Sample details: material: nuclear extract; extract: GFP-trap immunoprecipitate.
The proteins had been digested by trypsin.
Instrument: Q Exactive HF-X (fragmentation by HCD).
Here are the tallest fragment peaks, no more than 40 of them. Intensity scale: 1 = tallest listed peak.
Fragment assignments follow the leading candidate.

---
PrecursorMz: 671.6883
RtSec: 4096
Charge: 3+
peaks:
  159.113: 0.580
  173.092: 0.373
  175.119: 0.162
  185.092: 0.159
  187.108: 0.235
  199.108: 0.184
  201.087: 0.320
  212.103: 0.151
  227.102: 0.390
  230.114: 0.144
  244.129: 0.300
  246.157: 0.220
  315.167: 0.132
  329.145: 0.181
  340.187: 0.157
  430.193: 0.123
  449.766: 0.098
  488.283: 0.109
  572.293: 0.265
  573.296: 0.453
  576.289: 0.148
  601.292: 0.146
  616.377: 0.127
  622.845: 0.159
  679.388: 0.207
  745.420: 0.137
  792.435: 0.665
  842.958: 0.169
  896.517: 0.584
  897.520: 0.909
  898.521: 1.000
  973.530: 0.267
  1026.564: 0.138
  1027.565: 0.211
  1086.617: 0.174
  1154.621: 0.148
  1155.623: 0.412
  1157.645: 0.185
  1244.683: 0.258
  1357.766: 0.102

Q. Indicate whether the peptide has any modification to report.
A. No reportable modification.

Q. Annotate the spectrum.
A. y1 175.119, y2 246.157, y4 488.283, y5 616.377, y6 745.420, y8 973.530, y9 1086.617, y10 1157.645, y11 1244.683, y11^2 622.845, y12 1357.766, y12^2 679.388, y14^2 792.435, y15^2 842.958, b2 201.087, b3 329.145, b4 430.193, a2 173.092, int(PEL) 340.187

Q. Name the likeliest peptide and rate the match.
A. AEQTPELSALDLEKLEAR, 0.99

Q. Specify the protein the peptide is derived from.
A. Msx2-interacting protein (Spen, Q62504), residues 983 to 1000.

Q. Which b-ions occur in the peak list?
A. b2, b3 and b4.

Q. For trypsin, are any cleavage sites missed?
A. 1, C-terminal to K14.